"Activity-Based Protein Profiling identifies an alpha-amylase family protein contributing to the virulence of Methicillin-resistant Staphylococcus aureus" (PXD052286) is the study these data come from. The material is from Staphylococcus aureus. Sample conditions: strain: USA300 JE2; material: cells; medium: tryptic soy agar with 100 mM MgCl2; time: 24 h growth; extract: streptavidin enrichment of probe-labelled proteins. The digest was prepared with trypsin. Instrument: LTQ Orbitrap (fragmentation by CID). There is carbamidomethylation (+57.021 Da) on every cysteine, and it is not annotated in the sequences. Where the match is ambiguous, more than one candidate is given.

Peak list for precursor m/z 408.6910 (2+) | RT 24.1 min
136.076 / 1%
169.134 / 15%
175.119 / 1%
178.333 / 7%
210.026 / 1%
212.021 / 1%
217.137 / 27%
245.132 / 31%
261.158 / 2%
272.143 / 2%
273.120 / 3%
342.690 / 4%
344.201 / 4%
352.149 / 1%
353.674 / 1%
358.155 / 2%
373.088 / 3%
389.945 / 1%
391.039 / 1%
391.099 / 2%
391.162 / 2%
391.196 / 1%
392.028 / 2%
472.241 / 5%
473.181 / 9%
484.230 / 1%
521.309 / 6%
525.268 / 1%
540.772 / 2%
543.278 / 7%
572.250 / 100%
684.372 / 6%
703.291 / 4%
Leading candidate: LMVDMAH [95%]
Modified residues: none; Molecular formula: C34H57N9O10S2; Calculated monoisotopic mass: 815.3670 Da; Error: +0.6 ppm; Matched intensity: 69%; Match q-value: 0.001; Species: Staphylococcus aureus; Precursor neutral mass: 815.367 Da; Termini: one end was not made by the enzyme
Marked peaks: a2 (217.14); b2 (245.13); b3 (344.20); y6²⁺ (352.15); y3 (358.16); y4 (473.18); y5 (572.25); y6 (703.29)